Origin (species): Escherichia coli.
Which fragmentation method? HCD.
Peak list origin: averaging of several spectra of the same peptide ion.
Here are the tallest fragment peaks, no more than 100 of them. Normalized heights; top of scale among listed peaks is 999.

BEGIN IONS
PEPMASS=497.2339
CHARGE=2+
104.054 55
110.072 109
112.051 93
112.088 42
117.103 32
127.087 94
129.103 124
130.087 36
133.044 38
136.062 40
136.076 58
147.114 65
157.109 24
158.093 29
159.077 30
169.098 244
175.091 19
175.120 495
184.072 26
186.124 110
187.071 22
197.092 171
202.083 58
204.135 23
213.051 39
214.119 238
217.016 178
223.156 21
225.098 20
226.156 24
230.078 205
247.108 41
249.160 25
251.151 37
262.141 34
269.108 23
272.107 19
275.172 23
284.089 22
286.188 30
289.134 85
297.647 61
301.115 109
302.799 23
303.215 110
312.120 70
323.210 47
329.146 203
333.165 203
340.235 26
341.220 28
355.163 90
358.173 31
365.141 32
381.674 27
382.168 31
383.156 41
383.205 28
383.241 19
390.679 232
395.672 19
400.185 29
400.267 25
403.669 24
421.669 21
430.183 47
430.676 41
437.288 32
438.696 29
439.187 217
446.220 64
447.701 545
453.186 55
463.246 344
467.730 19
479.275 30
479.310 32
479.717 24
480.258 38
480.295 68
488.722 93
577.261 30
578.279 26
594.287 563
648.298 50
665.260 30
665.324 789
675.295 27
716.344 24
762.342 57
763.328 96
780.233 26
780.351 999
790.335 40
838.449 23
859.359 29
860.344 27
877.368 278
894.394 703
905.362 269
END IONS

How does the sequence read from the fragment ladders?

The precursor has m/z 497.2339 and charge 2+, which gives a neutral mass of 992.453 Da.

y ions: C-terminus first, starting mass water plus a proton (19.018):
y1 175.120: +156.102 = R
y2 303.215: +128.095 = K
y ion 463.246: +160.031 = possibly C + G
y ion 594.287: +131.041 = M
y ion 665.324: +71.037 = A
y ion 780.351: +115.027 = D
y ion 894.394: +114.043 = N
Subtracting the last y ion from MH+: 99.07 = V

b series, read from the N-terminus, beginning at a proton (1.007):
b2 214.119: +213.112 = possibly G + R, or N + V
b3 329.146: +115.027 = D
b4 400.185: +71.039 = A

What the steps support is VNDAM[gap 160.031]KR; they leave the rest open.

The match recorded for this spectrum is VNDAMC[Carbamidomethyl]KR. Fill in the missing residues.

- C[Carbamidomethyl]: calculated 160.031, observed 160.031
Whole peptide: calculated 992.453 Da, measured 992.453.

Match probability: 0.99
Peaks accounted for:
m/z 104.054: imm(M)
m/z 112.088: imm(R-17)
m/z 133.044: imm(C(cam))
m/z 157.109: y1-18
m/z 158.093: y1-17
m/z 159.077: int. DA-28
m/z 175.120: y1
m/z 186.124: a2
m/z 187.071: int. DA
m/z 197.092: b2-17
m/z 202.083: int. ND-28
m/z 214.119: b2
m/z 230.078: int. ND
m/z 286.188: y2-17
m/z 289.134: y4-17^2
m/z 297.647: y4^2
m/z 301.115: int. NDA
m/z 303.215: y2
m/z 312.120: b3-17
m/z 329.146: b3
m/z 333.165: y5^2
m/z 381.674: y6-18^2
m/z 383.156: b4-17
m/z 390.679: y6^2
m/z 400.185: b4
m/z 438.696: y7-18^2
m/z 439.187: y7-17^2
m/z 446.220: y3-17
m/z 447.701: y7^2
m/z 463.246: y3
m/z 488.722: prec-17^2
m/z 577.261: y4-17
m/z 594.287: y4
m/z 648.298: y5-17
m/z 665.324: y5
m/z 762.342: y6-18
m/z 763.328: y6-17
m/z 780.351: y6
m/z 877.368: y7-17
m/z 894.394: y7